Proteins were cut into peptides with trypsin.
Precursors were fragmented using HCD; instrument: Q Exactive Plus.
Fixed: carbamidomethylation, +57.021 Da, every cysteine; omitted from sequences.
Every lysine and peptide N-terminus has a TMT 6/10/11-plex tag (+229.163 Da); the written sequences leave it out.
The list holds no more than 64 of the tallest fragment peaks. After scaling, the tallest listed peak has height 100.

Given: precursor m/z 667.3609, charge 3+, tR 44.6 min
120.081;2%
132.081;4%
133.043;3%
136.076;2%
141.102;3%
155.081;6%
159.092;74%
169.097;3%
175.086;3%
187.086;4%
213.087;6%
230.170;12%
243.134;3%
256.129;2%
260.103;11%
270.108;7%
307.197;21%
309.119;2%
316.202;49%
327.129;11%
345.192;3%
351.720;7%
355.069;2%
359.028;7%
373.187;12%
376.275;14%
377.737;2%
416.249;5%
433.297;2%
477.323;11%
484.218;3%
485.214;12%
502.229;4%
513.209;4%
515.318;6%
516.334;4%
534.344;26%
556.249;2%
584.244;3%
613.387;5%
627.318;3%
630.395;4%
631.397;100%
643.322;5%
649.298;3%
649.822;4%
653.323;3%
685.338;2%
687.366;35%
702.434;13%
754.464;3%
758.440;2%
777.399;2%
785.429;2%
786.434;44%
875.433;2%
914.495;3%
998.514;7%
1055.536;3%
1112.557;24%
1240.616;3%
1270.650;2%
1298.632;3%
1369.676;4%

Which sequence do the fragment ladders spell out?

The precursor appears at m/z 667.3609 with charge 3+; its neutral mass is 1999.061 Da.

The y ions, taken from the C-terminus, build up from water plus a proton (19.018):
y1 376.275: +357.257 = K(+229.16)
y2 477.323: +101.048 = T
y3 534.344: +57.021 = G
y4 631.397: +97.053 = P
y5 702.434: +71.037 = A
From the last y ion to the intact peptide (MH+): 1297.63 = residues not identified by this step

b series, N-terminal end first, starting from the mass of a proton (1.007):
b1 416.249: +415.242 = W with the terminal +229.16
b2 515.318: +99.069 = V
b4 687.366: +172.048 = maybe D + G; order not shown
b5 786.434: +99.068 = V
b7 998.514: +212.080 = maybe D + P; order not shown
b8 1055.536: +57.022 = G
b9 1112.557: +57.021 = G
b10 1298.632: +186.075 = W
b11 1369.676: +71.044 = A

What the steps support is WV[gap 172.048]V[gap 212.080]GGWAPGTK; they leave the rest open.

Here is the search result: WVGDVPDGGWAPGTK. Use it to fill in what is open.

172.048 = GD (calculated 172.048)
212.080 = PD (calculated 212.080)
The peptide's calculated mass is 1999.057 Da.

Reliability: confident
Ions assigned:
m/z 141.102: internal AP-CO
m/z 155.081: internal PG
m/z 159.092: immonium W
m/z 169.097: internal AP
m/z 213.087: internal PD
m/z 230.170: whole tag
m/z 256.129: internal PGT
m/z 270.108: internal PDG
m/z 307.197: y4-H2O++
m/z 316.202: y4++
m/z 327.129: internal PDGG
m/z 351.720: y5++
m/z 376.275: y1+
m/z 416.249: b1+
m/z 477.323: y2+
m/z 513.209: internal PDGGW
m/z 515.318: b2+
m/z 516.334: y3-H2O+
m/z 534.344: y3+
m/z 584.244: internal PDGGWA
m/z 613.387: y4-H2O+
m/z 631.397: y4+
m/z 687.366: b4+
m/z 702.434: y5+
m/z 758.440: a5+
m/z 786.434: b5+
m/z 998.514: b7+
m/z 1055.536: b8+
m/z 1112.557: b9+
m/z 1298.632: b10+
m/z 1369.676: b11+